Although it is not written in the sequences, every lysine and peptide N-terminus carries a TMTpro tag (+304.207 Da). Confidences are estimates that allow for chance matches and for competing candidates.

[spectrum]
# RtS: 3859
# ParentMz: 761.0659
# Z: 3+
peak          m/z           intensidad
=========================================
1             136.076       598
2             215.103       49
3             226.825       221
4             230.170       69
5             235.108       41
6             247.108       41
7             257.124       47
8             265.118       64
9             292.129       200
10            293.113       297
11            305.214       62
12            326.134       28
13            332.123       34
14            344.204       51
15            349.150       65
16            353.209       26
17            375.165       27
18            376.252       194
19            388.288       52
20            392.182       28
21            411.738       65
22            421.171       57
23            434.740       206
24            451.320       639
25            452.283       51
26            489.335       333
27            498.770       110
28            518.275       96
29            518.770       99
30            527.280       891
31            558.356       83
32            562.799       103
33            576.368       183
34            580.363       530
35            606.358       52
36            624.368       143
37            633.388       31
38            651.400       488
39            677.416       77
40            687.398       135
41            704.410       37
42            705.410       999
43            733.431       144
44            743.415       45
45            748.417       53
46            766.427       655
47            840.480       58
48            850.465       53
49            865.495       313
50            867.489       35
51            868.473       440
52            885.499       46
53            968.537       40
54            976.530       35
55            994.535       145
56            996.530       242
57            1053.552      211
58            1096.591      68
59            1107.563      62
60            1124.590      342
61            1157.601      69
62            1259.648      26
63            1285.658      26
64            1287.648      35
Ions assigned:
- 451.320: y1
- 580.363: y2
- 651.400: y3
- 766.427: y4
- 865.495: y5
- 994.535: y6
- 1157.601: y7
- 1285.658: y9
- 376.252: b1
- 489.335: b2
- 576.368: b3
- 705.410: b4
- 868.473: b5
- 996.530: b6
- 1053.552: b7
- 1124.590: b8
- 1287.648: b9
- 633.388: y3-H2O
- 748.417: y4-H2O
- 976.530: y6-H2O
- 558.356: b3-H2O
- 687.398: b4-H2O
- 850.465: b5-H2O
- 1107.563: b8-NH3
- 677.416: a4
- 840.480: a5
- 968.537: a6
- 1096.591: a8
- 215.103: internal-VD
- 235.108: internal-AY
- 257.124: internal-QGA
- 265.118: internal-EY-CO
- 292.129: internal-YQ
- 293.113: internal-EY
- 349.150: internal-YQG
- 392.182: internal-YEV
- 421.171: internal-EYQ
- 136.076: imm. Y
- 305.214: intact tag
Best match: ALSEYQGAYEVDAEK
Assignment confidence: 0.70
Other contenders: AISEYQGAYEVDAEK - 0.25
Neutral mass: 2280.176 Da

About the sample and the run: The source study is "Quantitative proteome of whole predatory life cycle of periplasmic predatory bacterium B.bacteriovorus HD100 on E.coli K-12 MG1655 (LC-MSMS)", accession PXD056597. The sample was taken from Bdellovibrio bacteriovorus HD100. Cell pellets boiled in SDS/DTT, SP3 cleanup, trypsin digestion, TMTpro 18-plex labelling with pooled reference, high-pH reversed-phase prefractionation into 9 pools, nano-LC C18 DDA on Orbitrap with HCD. Recorded for this sample: strain: HD100 and K-12 MG1655; material: cell pellet; genotype: wild type; medium: Ca/HEPES buffer. The digest was prepared with trypsin. Acquisition instrument: Orbitrap Fusion Lumos.